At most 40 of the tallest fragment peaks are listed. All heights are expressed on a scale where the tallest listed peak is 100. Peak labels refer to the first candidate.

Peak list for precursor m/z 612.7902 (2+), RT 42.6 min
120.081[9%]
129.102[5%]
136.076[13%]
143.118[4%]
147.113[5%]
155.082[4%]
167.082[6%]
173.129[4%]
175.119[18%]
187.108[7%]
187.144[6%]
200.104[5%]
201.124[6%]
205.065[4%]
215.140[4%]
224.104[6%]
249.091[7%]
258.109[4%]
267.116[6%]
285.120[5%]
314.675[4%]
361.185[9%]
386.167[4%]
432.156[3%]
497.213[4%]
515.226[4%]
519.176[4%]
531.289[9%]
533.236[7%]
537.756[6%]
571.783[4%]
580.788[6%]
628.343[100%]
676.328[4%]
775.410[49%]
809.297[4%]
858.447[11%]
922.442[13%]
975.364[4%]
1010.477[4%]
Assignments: 136.076 is Imm-Y, 155.082 is internal PG, 175.119 is y1, 285.120 is b4-H2O, 314.675 is y6++, 361.185 is y3, 531.289 is y5, 628.343 is y6, 922.442 is y8
Call: GGSTMYPGIADR
Confidence: probable, 85%
Alternatives: nothing close
Modifications: none; Molecular formula: C51H81N15O18S; Calculated mass: 1223.5605 Da; Precursor mass error: +4.4 ppm; Explained intensity: 46%; Measured neutral mass: 1223.566 Da; Cleavage: one end was not made by the enzyme; Order taken from the database: G1-T4, M5-Y6, G8-I9, A10-D11

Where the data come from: Conditions of this sample: organism: Colpophyllia natans; material: coral nubbin (tissue with skeleton). Peptides were generated by digestion with trypsin. Which instrument? Orbitrap Fusion Lumos.